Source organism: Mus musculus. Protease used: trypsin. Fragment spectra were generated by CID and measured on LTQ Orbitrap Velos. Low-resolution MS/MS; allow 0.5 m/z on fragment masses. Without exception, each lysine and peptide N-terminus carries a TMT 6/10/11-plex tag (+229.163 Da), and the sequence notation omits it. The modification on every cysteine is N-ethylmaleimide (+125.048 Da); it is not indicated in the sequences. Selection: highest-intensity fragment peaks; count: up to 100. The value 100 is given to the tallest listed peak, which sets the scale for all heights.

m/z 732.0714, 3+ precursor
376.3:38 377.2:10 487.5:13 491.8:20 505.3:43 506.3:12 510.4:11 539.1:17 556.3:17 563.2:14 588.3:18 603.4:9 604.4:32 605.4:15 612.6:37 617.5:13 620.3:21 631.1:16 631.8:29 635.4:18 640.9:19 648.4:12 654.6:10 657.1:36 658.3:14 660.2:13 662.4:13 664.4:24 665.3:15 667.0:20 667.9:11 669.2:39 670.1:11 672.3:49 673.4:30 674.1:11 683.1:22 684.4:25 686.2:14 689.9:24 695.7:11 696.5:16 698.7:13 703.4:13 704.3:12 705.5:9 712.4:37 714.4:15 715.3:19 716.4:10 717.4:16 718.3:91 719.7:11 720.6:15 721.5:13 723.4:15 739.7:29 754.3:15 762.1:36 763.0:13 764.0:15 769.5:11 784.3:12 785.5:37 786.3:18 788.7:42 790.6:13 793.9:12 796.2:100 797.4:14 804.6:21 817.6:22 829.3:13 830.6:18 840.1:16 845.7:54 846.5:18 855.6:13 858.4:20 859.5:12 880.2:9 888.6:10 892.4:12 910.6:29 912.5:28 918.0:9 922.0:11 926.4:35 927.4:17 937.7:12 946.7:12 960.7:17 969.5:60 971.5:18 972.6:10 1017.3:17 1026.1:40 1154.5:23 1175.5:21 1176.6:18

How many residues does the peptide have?
17 amino acid residues.

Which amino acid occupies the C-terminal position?
Arginine, R.

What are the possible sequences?
VVEDLPHGFLSLAALCR
Probability correct: 0.99

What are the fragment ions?
858.4 (y7) | 971.5 (y8) | 1175.5 (y10) | 588.3 (y10(2+)) | 657.1 (y11(2+)) | 762.1 (y13(2+)) | 672.3 (b4) | 785.5 (b5) | 612.6 (b9(2+)) | 669.2 (b10(2+)) | 712.4 (b11(2+)) | 804.6 (b13(2+)) | 840.1 (b14(2+)) | 786.3 (b5+i) | 859.5 (y7+i) | 972.6 (y8+i) | 1176.6 (y10+i)

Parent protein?
Hormone-sensitive lipase (Lipe, P54310), residues 718 to 734.

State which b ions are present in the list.
b4, b5, b9, b10, b11, b13 and b14.